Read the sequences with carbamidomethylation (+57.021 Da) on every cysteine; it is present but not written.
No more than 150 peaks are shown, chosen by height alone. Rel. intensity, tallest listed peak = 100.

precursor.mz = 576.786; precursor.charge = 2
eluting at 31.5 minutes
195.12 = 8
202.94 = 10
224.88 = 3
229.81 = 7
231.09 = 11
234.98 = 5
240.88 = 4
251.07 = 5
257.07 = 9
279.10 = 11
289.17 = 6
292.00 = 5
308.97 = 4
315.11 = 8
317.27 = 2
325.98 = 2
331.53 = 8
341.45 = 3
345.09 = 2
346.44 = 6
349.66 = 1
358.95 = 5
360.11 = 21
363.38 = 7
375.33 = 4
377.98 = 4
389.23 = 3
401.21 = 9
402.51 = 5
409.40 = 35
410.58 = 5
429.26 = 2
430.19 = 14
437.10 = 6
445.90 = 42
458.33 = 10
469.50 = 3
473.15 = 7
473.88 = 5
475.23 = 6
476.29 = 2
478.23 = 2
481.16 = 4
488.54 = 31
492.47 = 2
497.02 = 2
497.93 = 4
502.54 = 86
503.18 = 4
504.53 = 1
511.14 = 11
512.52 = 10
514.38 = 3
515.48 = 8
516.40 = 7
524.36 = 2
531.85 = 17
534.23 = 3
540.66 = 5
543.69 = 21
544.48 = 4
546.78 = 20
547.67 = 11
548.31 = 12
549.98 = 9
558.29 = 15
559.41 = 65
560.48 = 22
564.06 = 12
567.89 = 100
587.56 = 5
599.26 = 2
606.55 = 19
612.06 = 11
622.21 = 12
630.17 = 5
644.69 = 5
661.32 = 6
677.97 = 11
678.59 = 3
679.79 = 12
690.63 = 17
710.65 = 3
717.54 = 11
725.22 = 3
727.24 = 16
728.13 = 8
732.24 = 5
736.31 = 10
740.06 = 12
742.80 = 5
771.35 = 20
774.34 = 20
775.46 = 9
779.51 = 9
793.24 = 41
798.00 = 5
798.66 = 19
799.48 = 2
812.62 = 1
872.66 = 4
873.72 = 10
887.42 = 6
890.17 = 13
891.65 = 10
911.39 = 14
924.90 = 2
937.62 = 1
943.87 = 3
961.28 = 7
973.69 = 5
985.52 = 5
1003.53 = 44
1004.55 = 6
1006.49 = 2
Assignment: GHPALAMDPIM
Reliability: fairly confident, 90%
Mods: none | Chemical formula: C50H81N13O14S2 | Intensity explained: 31% | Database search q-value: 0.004 | Observed mass: 1151.557 Da | Order not fixed by the main ion series: A4-M7
Explained peaks: b2 195.12, b3 292.00, b4-H2O 345.09, y3 360.11, b9++ 445.90, y4 475.23, b10++ 502.54, y10++ 548.31, p-H2O++ 567.89, b8 793.24, b9 890.17, b10 1003.53, b10 13C 1004.55

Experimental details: Species listed for the study: Acetobacterium wieringae and Anaerotignum neopropionicum DSM 3847. Recorded for this sample: strain: Acetobacterium wieringae strain JM + Anaerotignum neopropionicum DSM 3847; material: cell pellet; treatment: carbon monoxide with 20 mM acetate; medium: basal medium with 1 mM formate, 0.1 g/L yeast extract, 20 mM acetate, CO/N2/CO2 (50:30:20) headspace; time: day 4; extract: SDS lysate, in-gel trypsin digest; fraction: gel slice 2. Digestion of the proteins employed trypsin. Fragment spectra were generated by CID and measured on LTQ Orbitrap. Fragment tolerance: 0.5 m/z.